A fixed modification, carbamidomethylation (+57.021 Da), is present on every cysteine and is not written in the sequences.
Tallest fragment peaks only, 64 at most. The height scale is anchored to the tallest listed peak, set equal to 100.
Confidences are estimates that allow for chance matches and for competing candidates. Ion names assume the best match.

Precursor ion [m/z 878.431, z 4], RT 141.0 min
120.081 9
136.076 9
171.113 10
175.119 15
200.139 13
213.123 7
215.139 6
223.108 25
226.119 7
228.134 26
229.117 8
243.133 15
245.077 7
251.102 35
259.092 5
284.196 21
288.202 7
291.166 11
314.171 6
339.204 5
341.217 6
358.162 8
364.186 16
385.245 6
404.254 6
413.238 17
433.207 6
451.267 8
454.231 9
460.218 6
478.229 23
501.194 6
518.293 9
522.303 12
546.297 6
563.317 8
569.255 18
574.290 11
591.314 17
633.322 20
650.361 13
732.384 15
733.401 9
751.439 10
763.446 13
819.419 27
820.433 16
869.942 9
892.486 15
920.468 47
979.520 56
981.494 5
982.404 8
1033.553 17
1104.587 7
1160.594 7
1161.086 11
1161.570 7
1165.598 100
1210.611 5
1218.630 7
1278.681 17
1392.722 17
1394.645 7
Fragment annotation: y3 +GSK 291.17, y4 +L 404.25, y5 +N 518.29, y6 +D 633.32, y7 +V 732.38, y8 +S 819.42, y9 +T 920.47, y10 +L 1033.55, y11 +A 1104.59, y12 +N 1218.63, b2 +GL 171.11, b3 +L 284.20, b4 +E 413.24, b7 +PQI 751.44, b9 +DD 981.49, b13 1394.65, a4 385.25, internal PQI 339.20, internal EEV 358.16, internal PQID 454.23, internal PQIDD 569.26
Peptide: GLLEPQIDDPDSNLEEVIDEANALTSVDNLGSK
Estimated confidence: high, 99%
Modifications: none
Chemical formula: C148H240N38O60
Matched intensity: 31%
From protein: Endonuclease domain-containing 1 protein (Endod1, Q8C522)
Protein's organism: Mus musculus
Measured neutral mass: 3509.695 Da
Residues the ladder does not order: G1-L2, P5-I7, P10-N13, L14-A21, G31-K33
Probably co-isolated: SYLNIWSELQAYIR (2+, m/z 878.46): y1 175.12, b2 251.10, y2 288.20, b3 364.19, y3 451.27, b4 478.23, y4 522.30, b5 591.31, y5 650.36, y6 763.45, y7 892.49, y8 979.52, y9 1165.60, y10 1278.68, y11 1392.72

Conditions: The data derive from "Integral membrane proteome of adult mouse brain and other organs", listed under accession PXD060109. Sample source (organism): Mus musculus. Sample conditions: genotype: wild type; material: forebrain; extract: integral membrane fraction (carbonate-extracted); time: adult. The digest was prepared with trypsin.